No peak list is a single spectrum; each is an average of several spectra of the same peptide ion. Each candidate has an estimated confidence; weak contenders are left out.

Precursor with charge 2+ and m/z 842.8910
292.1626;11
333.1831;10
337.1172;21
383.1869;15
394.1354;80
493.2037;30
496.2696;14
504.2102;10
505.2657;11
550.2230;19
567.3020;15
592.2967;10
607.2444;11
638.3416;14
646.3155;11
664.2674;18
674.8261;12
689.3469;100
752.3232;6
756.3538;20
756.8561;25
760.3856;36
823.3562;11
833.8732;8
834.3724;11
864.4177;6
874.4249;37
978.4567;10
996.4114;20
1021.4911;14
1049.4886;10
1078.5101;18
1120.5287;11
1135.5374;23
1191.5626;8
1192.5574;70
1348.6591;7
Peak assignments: y7 689.35, b3 394.14, y13 1192.56, y9 874.42, y8 760.39, b4 493.20, y16^2+i 756.86, y12 1135.54, b2 337.12, b10 996.41, y16^2 756.35, b5 550.22, b7 664.27, y11 1078.51, y10 1021.49, y15^2 674.83, y14^2 646.32, b6 607.24, parent-17^2 834.37, y5 505.27, y3 333.18, y6 592.30, parent-18^2 833.87
Top candidate: [+42.0106]-MYGVGGGFNAPSTAASR
Certainty: secure
Other contenders: nothing close
Chemical formula: C72H109N21O24S
Theoretical neutral mass: 1683.7675 Da

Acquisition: The sample was taken from Zea mays. How were the ions fragmented? By CID.